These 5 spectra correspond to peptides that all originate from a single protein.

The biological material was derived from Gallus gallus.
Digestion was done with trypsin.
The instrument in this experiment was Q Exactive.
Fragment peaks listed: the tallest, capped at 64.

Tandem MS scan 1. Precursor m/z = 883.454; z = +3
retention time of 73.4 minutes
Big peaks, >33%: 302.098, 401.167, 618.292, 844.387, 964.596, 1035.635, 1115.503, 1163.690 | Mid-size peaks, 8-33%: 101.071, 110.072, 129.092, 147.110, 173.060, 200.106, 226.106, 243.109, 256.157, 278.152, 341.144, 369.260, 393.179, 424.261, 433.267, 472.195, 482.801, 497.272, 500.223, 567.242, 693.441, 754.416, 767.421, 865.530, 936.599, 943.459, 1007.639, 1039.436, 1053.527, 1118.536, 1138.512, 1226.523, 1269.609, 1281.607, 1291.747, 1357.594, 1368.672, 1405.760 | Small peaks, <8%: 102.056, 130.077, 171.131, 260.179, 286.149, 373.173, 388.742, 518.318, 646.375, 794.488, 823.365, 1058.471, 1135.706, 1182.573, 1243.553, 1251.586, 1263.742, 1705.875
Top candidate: VLRPQVTAVAQQNQGDVPEPQDMK - firm, 99%
What each peak is:
mz,ion
147.110,y1
278.152,y2
393.179,y3
618.292,y5
844.387,y7
943.459,y8
1058.471,y9
1115.503,y10
1243.553,y11
1357.594,y12
369.260,b3
693.441,b6
794.488,b7
865.530,b8
433.267,b8^2+
964.596,b9
482.801,b9^2+
1035.635,b10
518.318,b10^2+
1163.690,b11
1291.747,b12
646.375,b12^2+
767.421,b14^2+
1705.875,b16
1226.523,y11-NH3
388.742,b7-H2O^2+
424.261,b8-H2O^2+
936.599,a9
1007.639,a10
243.109,int QN
341.144,int PQD
497.272,int PQVTA
567.242,int PEPQD
101.071,imm Q
102.056,imm E

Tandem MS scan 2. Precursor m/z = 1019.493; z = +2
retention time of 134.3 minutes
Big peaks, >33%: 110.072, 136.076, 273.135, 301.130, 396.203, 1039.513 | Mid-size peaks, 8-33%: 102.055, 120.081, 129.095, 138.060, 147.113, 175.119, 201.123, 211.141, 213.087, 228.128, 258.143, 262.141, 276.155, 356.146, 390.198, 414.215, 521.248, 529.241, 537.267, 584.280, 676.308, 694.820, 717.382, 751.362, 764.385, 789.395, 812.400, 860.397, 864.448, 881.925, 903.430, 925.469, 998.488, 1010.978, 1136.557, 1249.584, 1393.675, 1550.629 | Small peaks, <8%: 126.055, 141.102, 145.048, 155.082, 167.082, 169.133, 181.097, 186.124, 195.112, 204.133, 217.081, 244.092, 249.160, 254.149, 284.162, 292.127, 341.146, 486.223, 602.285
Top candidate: HYLDFINHYANLFNEK - firm, 99%
What each peak is:
mz,ion
147.113,y1
276.155,y2
390.198,y3
537.267,y4
764.385,y6
998.488,y8
1249.584,y10
301.130,b2
414.215,b3
529.241,b4
676.308,b5
789.395,b6
903.430,b7
602.285,b9^2+
694.820,b11^2+
751.362,b12^2+
881.925,b14^2+
258.143,y2-H2O
396.203,b3-H2O
273.135,a2
1010.978,parent-NH3^2+
244.092,int NE
102.055,imm E
110.072,imm H
120.081,imm F
136.076,imm Y

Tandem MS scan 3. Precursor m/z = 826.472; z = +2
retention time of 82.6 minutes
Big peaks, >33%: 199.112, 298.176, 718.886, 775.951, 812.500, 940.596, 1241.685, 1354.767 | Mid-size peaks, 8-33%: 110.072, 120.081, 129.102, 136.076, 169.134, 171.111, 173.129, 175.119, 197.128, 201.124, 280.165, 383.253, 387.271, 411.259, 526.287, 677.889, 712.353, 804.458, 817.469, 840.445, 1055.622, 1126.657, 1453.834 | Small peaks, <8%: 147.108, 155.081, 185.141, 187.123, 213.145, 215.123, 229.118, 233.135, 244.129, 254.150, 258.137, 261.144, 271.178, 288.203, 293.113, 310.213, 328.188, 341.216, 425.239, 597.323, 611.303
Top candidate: TPVIDADKPVSLQLR - firm, 99%
What each peak is:
mz,ion
175.119,y1
288.203,y2
812.500,y7
940.596,y8
1055.622,y9
1126.657,y10
1241.685,y11
1354.767,y12
677.889,y12^2+
1453.834,y13
775.951,y14^2+
298.176,b3
411.259,b4
526.287,b5
597.323,b6
712.353,b7
840.445,b8
271.178,y2-NH3
280.165,b3-H2O
171.111,a2
817.469,parent-H2O^2+
169.134,int PV-CO
173.129,int SL-CO
197.128,int PV
201.124,int SL
229.118,int ID
244.129,int DK
310.213,int PVI
328.188,int VID
425.239,int PVID
611.303,int PVIDAD

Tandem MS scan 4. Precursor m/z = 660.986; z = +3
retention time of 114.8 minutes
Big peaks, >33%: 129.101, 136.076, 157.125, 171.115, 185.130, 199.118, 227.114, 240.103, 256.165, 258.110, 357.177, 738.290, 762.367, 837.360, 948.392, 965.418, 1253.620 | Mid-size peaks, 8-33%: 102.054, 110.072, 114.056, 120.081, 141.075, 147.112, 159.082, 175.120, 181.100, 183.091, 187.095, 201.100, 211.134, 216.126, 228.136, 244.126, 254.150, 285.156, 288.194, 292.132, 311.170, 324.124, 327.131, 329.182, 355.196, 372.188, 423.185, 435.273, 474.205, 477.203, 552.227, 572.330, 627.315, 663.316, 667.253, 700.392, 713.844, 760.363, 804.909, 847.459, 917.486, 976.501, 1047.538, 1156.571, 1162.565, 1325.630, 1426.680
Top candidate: GTIGEPTYDAEFQHFLR - firm, 99%
What each peak is:
mz,ion
175.120,y1
435.273,y3
572.330,y4
700.392,y5
847.459,y6
976.501,y7
1047.538,y8
1162.565,y9
1325.630,y10
663.316,y10^2+
1426.680,y11
713.844,y11^2+
762.367,y12^2+
329.182,b4
254.150,b3-H2O
311.170,b4-H2O
102.054,imm E
110.072,imm H
120.081,imm F
136.076,imm Y

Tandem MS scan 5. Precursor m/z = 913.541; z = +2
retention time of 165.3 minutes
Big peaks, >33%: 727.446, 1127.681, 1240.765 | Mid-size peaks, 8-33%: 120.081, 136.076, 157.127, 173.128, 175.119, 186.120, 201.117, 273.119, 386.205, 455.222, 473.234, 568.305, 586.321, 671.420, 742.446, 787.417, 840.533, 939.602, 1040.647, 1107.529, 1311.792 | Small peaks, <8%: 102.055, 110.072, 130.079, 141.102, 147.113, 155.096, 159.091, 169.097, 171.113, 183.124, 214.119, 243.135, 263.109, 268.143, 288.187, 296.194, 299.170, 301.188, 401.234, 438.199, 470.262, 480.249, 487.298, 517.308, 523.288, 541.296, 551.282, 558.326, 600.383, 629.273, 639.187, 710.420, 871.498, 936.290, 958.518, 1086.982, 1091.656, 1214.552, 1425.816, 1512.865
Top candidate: LSLSNAISTVLPITQLR - firm, 99%
What each peak is:
mz,ion
175.119,y1
517.308,y4
727.446,y6
840.533,y7
939.602,y8
1040.647,y9
1127.681,y10
1240.765,y11
1311.792,y12
1512.865,y14
401.234,b4
586.321,b6
710.420,y6-NH3
296.194,b3-H2O
568.305,b6-H2O
173.128,a2
558.326,a6
273.119,int SNA
299.170,int NAI
386.205,int LSNA
Further peaks fit a co-eluting peptide: LADDVDLEQVGNETHGHVGADLAALC(+45.99)SEAALQAIR [z=4] - y4 487.298, y5 600.383, y6 671.420, y8 871.498, y10 1107.529

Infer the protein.
Dynein heavy chain, cytosolic (DYNC1H1, F1NKL4).